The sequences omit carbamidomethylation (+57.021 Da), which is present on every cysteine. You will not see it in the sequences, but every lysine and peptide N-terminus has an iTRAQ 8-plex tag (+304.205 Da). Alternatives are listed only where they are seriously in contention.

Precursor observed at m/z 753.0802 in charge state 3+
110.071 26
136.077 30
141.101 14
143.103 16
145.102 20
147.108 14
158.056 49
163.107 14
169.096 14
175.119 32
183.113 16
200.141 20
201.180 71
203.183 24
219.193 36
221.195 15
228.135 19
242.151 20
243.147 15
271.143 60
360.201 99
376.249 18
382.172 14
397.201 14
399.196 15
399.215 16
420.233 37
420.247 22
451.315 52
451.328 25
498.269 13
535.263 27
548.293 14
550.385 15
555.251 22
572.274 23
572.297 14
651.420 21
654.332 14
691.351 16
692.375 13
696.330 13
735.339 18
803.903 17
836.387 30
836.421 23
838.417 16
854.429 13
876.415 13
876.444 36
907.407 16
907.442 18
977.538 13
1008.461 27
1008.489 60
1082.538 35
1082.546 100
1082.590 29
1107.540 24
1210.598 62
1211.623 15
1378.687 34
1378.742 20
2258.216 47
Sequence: DDRYLDQPALDTVK, probability 0.99
PTMs: only the fixed ones
Molecular formula: C85[13C]14H161N25[15N]2O32
Share of listed intensity explained: 25%
Bond coverage: 10 of 13
Precursor neutral mass: 2256.219 Da
Residues whose order the peaks leave open: R3-Y4, L5-D6, L10-D11
Peak identities: b6 (1082.546), b7 (1210.598), y1 (451.315), b1 (420.233), b9 (1378.687), imm Y (136.077), b2 (535.263), b4-H2O (836.421), b11^2 (803.903), y2 (550.385), b8^2 (654.332), b4 (854.429)

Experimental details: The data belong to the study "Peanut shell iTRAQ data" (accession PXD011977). The origin of the sample is Arachis hypogaea. Sample details: run type: fraction series; material: shell; extract: high-pH reversed-phase peptide fraction; itraq channels: mixed treatment conditions. Digestion was done with trypsin. Instrument for these spectra: TripleTOF 5600.